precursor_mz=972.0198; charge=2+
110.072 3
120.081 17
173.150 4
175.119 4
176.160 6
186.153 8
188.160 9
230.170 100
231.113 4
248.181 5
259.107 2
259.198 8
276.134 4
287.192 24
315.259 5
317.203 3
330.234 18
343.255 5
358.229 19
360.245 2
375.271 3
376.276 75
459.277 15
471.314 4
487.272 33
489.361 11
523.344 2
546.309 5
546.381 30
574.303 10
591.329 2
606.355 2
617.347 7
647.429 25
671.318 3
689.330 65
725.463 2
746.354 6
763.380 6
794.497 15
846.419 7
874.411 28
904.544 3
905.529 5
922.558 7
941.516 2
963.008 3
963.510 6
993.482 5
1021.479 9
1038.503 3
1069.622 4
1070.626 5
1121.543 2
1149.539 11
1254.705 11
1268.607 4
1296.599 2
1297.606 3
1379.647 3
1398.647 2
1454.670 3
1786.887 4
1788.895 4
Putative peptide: [+229.1629]-GAESDGQFQFTGIK[+229.1629] 99%
Formula: C81[13C]8H137N19[15N]2O27
Explained intensity: 85%
Cleavages seen: 13 of 13
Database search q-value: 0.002
Protein's organism: Mus musculus
Assignments:
120.081 → imm F
230.170 → tag ion
259.198 → a1
276.134 → int. QF
287.192 → b1
330.234 → a2
358.229 → b2
376.276 → y1
459.277 → a3
487.272 → b3
489.361 → y2
546.309 → a4
546.381 → y3
574.303 → b4
647.429 → y4
671.318 → b5-H2O
689.330 → b5
746.354 → b6
794.497 → y5
846.419 → a7
874.411 → b7
904.544 → y6-H2O
905.529 → y6-NH3
922.558 → y6
963.008 → parent-H2O++
963.510 → parent-NH3++
993.482 → a8
1021.479 → b8
1069.622 → y7
1070.626 → y7 isotope
1121.543 → a9
1149.539 → b9
1254.705 → y9
1268.607 → a10
1296.599 → b10
1379.647 → b11-H2O
1454.670 → b12

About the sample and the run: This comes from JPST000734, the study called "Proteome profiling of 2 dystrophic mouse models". The biological material was derived from Mus musculus. The sample: strain: C57BL/6 background; material: tibialis anterior muscle; health: mixed: healthy and Duchenne muscular dystrophy models; time: 80 weeks of age; multiplexed genotypes: wild type, mdx, mdx52 (3 mice each); fraction: IEF fraction 37. The proteins were cleaved with trypsin. Mass spectrometer: Q Exactive. Fragmentation method: HCD.